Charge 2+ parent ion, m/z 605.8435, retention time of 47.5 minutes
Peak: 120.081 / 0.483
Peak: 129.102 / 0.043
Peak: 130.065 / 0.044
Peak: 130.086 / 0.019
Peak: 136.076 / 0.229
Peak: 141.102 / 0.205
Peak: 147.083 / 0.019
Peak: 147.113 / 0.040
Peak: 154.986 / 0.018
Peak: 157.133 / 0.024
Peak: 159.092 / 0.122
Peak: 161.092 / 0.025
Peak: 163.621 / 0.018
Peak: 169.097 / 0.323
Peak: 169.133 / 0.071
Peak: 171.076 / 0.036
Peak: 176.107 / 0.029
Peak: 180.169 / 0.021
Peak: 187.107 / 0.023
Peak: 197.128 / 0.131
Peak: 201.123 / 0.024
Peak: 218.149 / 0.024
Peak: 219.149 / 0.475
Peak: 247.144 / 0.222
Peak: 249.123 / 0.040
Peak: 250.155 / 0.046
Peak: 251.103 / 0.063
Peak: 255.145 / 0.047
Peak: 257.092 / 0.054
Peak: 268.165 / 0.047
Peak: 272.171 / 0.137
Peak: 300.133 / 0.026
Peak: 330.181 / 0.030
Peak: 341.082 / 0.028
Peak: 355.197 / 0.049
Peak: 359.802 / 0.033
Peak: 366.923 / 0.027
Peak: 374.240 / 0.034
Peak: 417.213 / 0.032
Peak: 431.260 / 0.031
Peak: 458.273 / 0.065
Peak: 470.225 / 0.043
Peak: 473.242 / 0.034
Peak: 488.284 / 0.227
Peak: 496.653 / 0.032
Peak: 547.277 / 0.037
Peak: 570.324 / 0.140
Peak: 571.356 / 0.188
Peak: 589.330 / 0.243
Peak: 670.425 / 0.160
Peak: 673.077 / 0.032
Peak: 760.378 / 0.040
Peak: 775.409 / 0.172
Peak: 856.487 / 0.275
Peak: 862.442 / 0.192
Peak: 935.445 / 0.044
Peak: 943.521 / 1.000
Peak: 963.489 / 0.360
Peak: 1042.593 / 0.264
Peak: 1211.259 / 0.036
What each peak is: 272.171 (y2 +PR), 458.273 (y4 +SV), 571.356 (y5 +L), 670.425 (y6 +V), 856.487 (y8 +GE), 943.521 (y9 +S), 1042.593 (y10 +V), 570.324 (y11^2+ +P), 169.097 (b2 +AP), 268.165 (b3 +V), 355.197 (b4 +S), 255.145 (y2-17), 250.155 (b3-18), 141.102 (a2), 169.133 (internal PV-28), 187.107 (internal VS), 197.128 (internal PV), 201.123 (internal LS), 470.225 (internal PVSGE)
Best hit: APVSGEVLSVPR
Assignment confidence: 99%
Modified residues: none
Error: +0.6 ppm
Explained intensity: 46%
Bond coverage: 8 of 11
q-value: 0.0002
Source protein: Outer membrane protein assembly factor BamB (bamB, A0A2K8U5F9)

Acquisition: Material from Candidatus Thiodictyon syntrophicum str. Cad16 was analysed. The sample: strain: Cad16T; genome: GCA_002813775.1; material: cells from in situ dialysis bag culture; medium: autotrophic Pfennig's medium II; setting: Lake Cadagno chemocline, in situ. Protein digestion was performed with trypsin. Precursors were fragmented using HCD; instrument: Q Exactive.